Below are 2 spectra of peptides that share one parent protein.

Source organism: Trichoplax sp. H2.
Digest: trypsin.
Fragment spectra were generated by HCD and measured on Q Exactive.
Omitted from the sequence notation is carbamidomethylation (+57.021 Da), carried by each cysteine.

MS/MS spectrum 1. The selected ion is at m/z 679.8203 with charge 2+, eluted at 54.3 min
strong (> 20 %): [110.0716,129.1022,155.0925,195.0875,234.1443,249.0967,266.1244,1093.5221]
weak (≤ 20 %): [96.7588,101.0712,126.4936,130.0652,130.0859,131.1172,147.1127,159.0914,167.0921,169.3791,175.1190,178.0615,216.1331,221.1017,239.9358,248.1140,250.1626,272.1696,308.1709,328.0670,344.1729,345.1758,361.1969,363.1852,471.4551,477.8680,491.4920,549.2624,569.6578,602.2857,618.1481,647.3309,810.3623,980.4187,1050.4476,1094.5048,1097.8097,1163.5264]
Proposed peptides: {"HQLSSEQWESK": "99%"}
Fragment matches: y(1)+ at 147.11, y(2)+ at 234.14, y(3)+ at 363.19, y(4)+ at 549.26, y(8)+ at 980.42, y(9)+ at 1093.52, b(2)+ at 266.12, b(7)+ at 810.36, y(1)-H2O+ at 129.10, y(1)-NH3+ at 130.09, y(2)-H2O+ at 216.13, y(3)-H2O+ at 345.18, y(10)-H2O++ at 602.29, b(2)-H2O+ at 248.11, b(2)-NH3+ at 249.10, b(3)-H2O+ at 361.20, immonium Q at 101.07, immonium H at 110.07, immonium W at 159.09

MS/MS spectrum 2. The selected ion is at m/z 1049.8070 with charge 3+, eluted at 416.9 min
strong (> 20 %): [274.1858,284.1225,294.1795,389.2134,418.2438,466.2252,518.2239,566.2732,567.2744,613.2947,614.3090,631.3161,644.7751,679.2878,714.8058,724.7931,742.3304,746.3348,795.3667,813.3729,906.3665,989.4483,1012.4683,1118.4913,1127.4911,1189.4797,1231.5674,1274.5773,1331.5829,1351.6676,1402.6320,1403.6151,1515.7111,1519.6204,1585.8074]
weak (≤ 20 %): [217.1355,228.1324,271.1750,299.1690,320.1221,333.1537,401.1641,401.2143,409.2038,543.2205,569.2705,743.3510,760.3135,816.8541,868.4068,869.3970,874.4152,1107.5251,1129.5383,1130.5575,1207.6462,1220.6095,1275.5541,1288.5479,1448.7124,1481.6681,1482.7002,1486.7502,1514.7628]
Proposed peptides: {"IMSGELDCPADVCALLAGFDAQAEFGDFK": "99%"}
Fragment matches: y(2)+ at 294.18, y(3)+ at 409.20, y(4)+ at 466.23, y(5)+ at 613.29, y(6)+ at 742.33, y(7)+ at 813.37, y(9)+ at 1012.47, y(10)+ at 1127.49, y(11)+ at 1274.58, y(12)+ at 1331.58, y(13)+ at 1402.63, y(14)+ at 1515.71, b(5)+ at 518.22, b(6)+ at 631.32, b(7)+ at 746.33, b(8)+ at 906.37, b(11)+ at 1189.48, b(12)+ at 1288.55, b(14)+ at 1519.62, y(7)-H2O+ at 795.37, a(2)+ at 217.14, int(PAD) at 284.12, int(GFD) at 320.12, int(LAGF) at 389.21, int(PADVC) at 543.22

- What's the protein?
  FERM domain-containing protein (TRIADDRAFT_29123, B3S533, Trichoplax adhaerens).

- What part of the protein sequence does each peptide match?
  IMSGELDCPADVCALLAGFDAQAEFGDFK (88-116), HQLSSEQWESK (140-150).

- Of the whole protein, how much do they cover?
  The sequence coverage is 40 of 235 residues, equal to 17%.